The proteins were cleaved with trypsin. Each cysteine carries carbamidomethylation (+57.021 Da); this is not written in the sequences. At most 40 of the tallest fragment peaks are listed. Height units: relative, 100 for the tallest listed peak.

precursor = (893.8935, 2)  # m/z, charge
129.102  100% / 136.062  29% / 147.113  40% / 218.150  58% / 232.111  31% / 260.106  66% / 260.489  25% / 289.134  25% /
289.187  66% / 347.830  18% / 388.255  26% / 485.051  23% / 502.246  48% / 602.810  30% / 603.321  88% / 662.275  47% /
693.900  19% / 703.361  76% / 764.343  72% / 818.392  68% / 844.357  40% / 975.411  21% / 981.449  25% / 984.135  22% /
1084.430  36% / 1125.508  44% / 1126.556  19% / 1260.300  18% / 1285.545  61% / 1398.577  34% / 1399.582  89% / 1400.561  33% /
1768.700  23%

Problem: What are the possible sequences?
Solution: VCKNCGSYN[Deamidated]GEEVAAK, near certain

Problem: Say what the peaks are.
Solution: 147.113 -> y1, 218.150 -> y2, 289.187 -> y3, 388.255 -> y4, 703.361 -> y7, 818.392 -> y8, 981.449 -> y9, 1125.508 -> y11, 1285.545 -> y12, 1399.582 -> y13, 764.343 -> y14^2, 844.357 -> y15^2, 260.106 -> b2, 502.246 -> b4, 662.275 -> b5, 1084.430 -> b9, 129.102 -> y1-H2O, 232.111 -> a2, 289.134 -> int(CK)

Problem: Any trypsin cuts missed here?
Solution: Missed after K3; count 1.

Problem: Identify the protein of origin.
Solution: Large ribosomal subunit protein bL32 (rpmF, P66209), residues 42 to 57.

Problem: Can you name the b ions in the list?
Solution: b2, b4, b5 and b9.